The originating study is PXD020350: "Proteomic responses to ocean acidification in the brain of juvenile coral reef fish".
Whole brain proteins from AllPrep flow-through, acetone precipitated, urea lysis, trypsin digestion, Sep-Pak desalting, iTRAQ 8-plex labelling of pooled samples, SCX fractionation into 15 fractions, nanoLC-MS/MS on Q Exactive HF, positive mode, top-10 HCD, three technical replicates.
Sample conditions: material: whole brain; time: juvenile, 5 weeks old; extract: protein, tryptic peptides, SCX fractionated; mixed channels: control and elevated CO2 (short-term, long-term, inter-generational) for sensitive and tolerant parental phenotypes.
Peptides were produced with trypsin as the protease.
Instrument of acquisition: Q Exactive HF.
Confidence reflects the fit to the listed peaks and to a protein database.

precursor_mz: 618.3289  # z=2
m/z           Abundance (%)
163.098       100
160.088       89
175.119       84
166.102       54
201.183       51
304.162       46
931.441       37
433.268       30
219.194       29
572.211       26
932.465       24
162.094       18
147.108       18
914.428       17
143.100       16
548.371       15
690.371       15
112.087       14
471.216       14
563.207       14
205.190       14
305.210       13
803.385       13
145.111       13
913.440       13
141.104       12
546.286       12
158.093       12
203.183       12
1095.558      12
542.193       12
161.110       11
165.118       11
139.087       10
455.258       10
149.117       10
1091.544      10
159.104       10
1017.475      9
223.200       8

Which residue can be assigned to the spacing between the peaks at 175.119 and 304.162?
The gap comes to 129.043. The residue that fits is glutamate (E), residue mass 129.043.

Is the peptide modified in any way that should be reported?
Yes, the peptide carries an iTRAQ 8-plex tag on the N-terminus.

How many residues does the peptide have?
The peptide is 7 residues long.

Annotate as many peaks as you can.
* 112.087 = Imm-R-NH3
* 158.093 = y1-NH3
* 175.119 = y1
* 304.162 = y2
* 305.210 = intact tag
* 433.268 = b1
* 546.286 = y4
* 690.371 = b3
* 803.385 = y6

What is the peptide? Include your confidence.
(+304.21)-QQEIEER - 0.90

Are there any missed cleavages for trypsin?
No, none.